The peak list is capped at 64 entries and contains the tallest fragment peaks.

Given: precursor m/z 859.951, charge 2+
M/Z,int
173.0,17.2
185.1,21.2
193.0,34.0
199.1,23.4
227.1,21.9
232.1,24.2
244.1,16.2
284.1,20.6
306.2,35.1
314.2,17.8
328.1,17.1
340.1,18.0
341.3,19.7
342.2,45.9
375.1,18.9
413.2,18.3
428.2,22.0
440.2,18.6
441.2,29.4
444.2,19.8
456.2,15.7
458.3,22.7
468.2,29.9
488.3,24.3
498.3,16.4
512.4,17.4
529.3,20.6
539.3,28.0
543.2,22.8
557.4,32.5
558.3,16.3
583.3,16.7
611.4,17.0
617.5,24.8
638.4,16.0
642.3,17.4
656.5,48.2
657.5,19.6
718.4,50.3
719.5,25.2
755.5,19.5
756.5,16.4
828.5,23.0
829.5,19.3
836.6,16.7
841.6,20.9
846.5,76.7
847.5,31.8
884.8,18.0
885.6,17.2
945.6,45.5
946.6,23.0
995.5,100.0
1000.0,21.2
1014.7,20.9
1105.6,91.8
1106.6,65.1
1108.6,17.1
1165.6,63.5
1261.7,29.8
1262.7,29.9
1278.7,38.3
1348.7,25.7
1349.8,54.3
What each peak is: y(1) +R[Label:13C(6)15N(4)] = 185.1 | y(3) +WP = 468.2 | y(4) +D = 583.3 | y(8) = 995.5 | y(8) 2+ = 498.3 | y(9) +L = 1108.6 | y(10) +G = 1165.6 | y(11) +I = 1278.7 | b(2) +IL = 227.1 | b(3) +D = 342.2 | b(4) +V = 441.2 | b(6) +IG = 611.4 | a(2) = 199.1 | a(3) = 314.2
Peptide: ILDVIGLPGEEDWPR[Label:13C(6)15N(4)]
Posterior probability: 99%
Other candidates: nothing close
Chemical formula: C72[13C]6H121N15[15N]4O24
Monoisotopic mass: 1717.8915 Da
Share of listed intensity explained: 25%
Bond coverage: 9 of 14
Protein's organism: Homo sapiens
Observed mass: 1717.887 Da
Order taken from the database: P8-E11, W13-P14

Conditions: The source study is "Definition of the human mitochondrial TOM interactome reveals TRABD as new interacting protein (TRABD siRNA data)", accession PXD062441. Sample species: Homo sapiens. Experimental condition: strain: HEK293 Flp-In T-REx; material: whole cell lysate; medium: SILAC DMEM high glucose with 10% dialyzed FBS; time: 72 h after siRNA transfection; silac mix: TRABD siRNA versus non-targeting siRNA. Proteolysis: trypsin. Spectra from Orbitrap Ascend, fragmentation method HCD. Fragment tolerance: 0.5 m/z.